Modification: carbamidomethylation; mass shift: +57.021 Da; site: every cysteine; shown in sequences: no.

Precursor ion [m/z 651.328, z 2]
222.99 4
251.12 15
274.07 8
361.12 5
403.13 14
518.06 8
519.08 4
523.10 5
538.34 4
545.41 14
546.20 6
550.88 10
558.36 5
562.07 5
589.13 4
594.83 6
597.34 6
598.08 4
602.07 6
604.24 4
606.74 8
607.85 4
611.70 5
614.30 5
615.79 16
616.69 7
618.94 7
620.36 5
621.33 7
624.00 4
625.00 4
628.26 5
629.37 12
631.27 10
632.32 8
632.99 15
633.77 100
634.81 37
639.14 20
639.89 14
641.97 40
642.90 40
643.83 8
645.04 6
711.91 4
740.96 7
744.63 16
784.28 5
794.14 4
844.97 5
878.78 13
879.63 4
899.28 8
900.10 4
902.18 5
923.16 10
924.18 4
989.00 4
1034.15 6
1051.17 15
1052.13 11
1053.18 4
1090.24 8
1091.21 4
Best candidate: HLQEYLN(deam)EVR (confidence 99%)
Elemental formula: C57H88N16O19
Bond coverage: 5 of 9
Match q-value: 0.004
Neutral mass: 1300.641 Da
Residues whose order the peaks leave open: H1-L2, Q3-Y5, V9-R10
Interpreted peaks: [(274.07, "y2"), (403.13, "y3"), (518.06, "y4"), (631.27, "y5"), (251.12, "b2"), (784.28, "b6"), (899.28, "b7"), (614.30, "y5-17"), (361.12, "b3-18"), (222.99, "a2"), (641.97, "parent-18(2+)"), (900.10, "b7 isotope")]

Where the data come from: Enzymatic digestion was performed using trypsin. The technique used to fragment the peptides was CID. Expect fragment mass errors of up to 0.5 m/z.